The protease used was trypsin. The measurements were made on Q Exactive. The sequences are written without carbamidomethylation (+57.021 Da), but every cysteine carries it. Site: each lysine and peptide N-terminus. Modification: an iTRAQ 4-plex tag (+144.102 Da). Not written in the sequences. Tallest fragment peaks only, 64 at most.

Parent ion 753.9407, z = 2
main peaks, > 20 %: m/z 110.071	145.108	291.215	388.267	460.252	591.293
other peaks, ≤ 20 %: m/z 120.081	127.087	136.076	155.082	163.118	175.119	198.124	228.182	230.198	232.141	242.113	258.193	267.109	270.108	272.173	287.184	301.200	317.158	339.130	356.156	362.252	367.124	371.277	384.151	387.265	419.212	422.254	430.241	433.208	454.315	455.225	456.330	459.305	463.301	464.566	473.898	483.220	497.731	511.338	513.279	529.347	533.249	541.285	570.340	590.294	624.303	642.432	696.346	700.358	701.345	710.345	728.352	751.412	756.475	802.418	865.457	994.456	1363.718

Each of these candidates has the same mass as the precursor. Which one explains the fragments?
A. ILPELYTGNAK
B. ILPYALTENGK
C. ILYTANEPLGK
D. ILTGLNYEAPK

D
The number of matched b and y ions is 4 for A, 3 for B, 3 for C and 10 for D.

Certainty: high, 99%
Peak assignments:
y1	291.215
y2	388.267
y3	459.305
y5	751.412
y6	865.457
b1	258.193
b2	371.277
b4	529.347
b5	642.432
b6	756.475
y4-H2O	570.340
b3-H2O	454.315
b4-H2O	511.338
a1	230.198
immonium Y	136.076
whole tag	145.108